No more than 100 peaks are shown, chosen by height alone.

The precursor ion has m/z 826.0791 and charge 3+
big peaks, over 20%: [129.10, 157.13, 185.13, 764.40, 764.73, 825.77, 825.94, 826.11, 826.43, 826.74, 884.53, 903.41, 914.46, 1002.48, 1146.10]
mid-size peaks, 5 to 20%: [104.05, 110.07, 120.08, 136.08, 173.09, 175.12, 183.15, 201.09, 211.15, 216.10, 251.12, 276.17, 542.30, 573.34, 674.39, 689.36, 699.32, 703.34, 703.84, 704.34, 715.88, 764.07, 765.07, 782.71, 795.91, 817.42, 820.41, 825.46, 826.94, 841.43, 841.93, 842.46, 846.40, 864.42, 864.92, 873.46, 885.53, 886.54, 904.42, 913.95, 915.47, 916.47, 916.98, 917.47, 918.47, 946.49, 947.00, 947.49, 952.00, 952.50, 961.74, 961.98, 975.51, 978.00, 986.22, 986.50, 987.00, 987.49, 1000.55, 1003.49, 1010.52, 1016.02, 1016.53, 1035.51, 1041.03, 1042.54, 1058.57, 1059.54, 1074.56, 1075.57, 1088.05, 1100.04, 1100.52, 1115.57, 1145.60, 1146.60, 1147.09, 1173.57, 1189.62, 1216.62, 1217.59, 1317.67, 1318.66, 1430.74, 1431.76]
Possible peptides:
- AETGSGAASGSGILTTLVGFENHSGR 99%
Modified residues: none; Elemental formula: C103H166N32O39; Theoretical neutral mass: 2475.1990 Da; Precursor mass error: +6.6 ppm; Bonds covered: 14 of 25; Neutral mass: 2475.215 Da
Annotated peaks: 110.07 [immonium H], 120.08 [immonium F], 173.09 [a2], 175.12 [y1], 201.09 [b2], 216.10 [internal SGA], 699.32 [y6], 715.88 [y13^2], 820.41 [precursor-NH3^3], 846.40 [y7], 903.41 [y8], 904.42 [y8 iso1], 952.00 [y19^2], 952.50 [y19^2 iso1], 1002.48 [y9], 1016.02 [y21^2], 1016.53 [y21^2 iso1], 1059.54 [y22^2], 1088.05 [y23^2], 1115.57 [y10], 1216.62 [y11], 1317.67 [y12], 1430.74 [y13]

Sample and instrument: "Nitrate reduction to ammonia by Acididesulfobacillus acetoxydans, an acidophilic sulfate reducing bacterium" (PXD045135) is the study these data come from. In terms of species, the sample is from Acididesulfobacillus acetoxydans. Experimental condition: strain: DSM 29876; material: cells; medium: anoxic basal medium with glycerol and yeast extract; time: mid-exponential phase; treatment: nitrate as electron acceptor (20 mM nitrate). The digest was prepared with trypsin. Spectra were recorded on Orbitrap Exploris 480 using HCD fragmentation.